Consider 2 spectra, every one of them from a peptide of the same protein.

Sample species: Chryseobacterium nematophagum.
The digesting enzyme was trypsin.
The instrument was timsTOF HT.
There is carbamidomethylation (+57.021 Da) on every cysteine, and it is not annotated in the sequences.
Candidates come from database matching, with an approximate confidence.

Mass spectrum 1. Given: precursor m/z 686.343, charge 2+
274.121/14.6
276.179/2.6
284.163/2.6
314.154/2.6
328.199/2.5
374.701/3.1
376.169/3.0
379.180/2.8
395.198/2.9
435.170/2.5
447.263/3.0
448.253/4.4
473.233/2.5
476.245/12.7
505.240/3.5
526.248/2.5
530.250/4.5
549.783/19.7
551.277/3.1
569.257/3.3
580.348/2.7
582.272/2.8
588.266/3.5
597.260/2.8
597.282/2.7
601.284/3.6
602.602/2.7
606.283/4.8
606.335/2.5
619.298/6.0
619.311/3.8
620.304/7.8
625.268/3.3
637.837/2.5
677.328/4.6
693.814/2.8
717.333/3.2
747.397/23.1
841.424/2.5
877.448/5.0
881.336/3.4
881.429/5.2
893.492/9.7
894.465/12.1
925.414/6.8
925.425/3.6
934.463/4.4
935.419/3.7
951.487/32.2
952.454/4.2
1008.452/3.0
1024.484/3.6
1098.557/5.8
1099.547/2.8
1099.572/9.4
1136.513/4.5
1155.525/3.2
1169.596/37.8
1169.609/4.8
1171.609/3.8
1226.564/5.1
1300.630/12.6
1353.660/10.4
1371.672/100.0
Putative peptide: AMAFGFKGDTQAK (99%)
Fragment assignments: 1371.67: prec, 1169.60: y11, 951.49: y9, 747.40: y7, 549.78: y10²⁺, 274.12: b3, 476.25: y9²⁺, 1300.63: y12, 894.47: y8, 619.30: y6, 1098.56: y10, 877.45: y8-NH3, 677.33: prec-H2O²⁺, 1136.51: b11-H2O, 934.46: y9-NH3, 601.28: y6-H2O, 925.43: b9, 569.26: b11-NH3²⁺, 625.27: b6, 1008.45: b10-H2O, 447.26: y4, 597.28: a6, 328.20: y3-H2O

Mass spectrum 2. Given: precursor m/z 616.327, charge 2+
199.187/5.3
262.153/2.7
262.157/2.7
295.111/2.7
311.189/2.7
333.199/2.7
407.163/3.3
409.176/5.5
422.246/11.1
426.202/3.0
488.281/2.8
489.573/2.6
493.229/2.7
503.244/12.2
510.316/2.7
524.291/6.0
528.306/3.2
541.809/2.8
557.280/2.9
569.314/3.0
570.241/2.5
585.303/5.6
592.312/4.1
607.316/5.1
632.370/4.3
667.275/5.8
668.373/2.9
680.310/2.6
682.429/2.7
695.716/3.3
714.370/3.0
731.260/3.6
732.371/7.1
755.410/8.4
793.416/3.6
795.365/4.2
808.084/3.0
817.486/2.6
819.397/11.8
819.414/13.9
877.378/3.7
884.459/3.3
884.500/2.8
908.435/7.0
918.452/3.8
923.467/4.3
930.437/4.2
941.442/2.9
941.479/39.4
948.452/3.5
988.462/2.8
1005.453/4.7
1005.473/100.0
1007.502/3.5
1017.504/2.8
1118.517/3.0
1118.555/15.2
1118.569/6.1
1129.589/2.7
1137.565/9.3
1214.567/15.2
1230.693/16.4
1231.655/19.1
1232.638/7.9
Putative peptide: IIGESYFM[+15.9949]KK (99%)
Fragment assignments: 1005.47: y8, 941.48: y8-CH4SO, 1118.56: y9, 819.41: y6, 503.24: y8²⁺, 422.25: y3, 755.41: y6-CH4SO, 732.37: y5, 607.32: prec-H2O²⁺, 930.44: y7-H2O, 948.45: y7, 884.46: y7-CH4SO, 569.31: y4, 988.46: y8-NH3

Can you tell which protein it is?
Outer membrane protein assembly factor BamD (bamD, A0A3M7TGE9).

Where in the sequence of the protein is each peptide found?
IIGESYFMKK (254-263), AMAFGFKGDTQAK (578-590).

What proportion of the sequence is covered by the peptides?
23 of 987 residues, which is 2%.